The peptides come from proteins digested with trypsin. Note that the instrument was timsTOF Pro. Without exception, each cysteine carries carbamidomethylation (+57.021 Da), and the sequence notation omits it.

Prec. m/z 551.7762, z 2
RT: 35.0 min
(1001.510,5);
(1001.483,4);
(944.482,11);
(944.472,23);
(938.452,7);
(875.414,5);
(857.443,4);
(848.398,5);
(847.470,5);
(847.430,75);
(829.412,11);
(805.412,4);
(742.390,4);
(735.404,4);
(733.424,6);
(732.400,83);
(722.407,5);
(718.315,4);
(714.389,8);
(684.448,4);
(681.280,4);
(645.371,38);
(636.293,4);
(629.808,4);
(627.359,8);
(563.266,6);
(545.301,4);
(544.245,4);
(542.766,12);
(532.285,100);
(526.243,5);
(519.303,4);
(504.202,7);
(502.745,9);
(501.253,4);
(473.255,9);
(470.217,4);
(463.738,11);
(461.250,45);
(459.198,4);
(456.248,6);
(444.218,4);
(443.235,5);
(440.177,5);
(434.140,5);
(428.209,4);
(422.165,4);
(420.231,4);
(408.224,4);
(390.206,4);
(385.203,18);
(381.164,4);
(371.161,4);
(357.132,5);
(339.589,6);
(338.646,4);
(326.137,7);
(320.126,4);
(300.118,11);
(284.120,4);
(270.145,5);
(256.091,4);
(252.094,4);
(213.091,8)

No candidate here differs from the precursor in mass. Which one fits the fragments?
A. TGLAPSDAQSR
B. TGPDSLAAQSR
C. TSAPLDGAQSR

B, sequence TGPDSLAAQSR.

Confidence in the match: 0.99
Marked peaks:
532.285 → y5
732.400 → y7
847.430 → y8
461.250 → y4
645.371 → y6
542.766 → precursor-H2O^2+
944.482 → y9
300.118 → int(PDS)
463.738 → y9-H2O^2+
829.412 → y8-H2O
627.359 → y6-H2O
714.389 → y7-H2O
440.177 → b5-H2O
1001.510 → y10
443.235 → y4-H2O
390.206 → y3
444.218 → y4-NH3
501.253 → y10^2+
371.161 → b4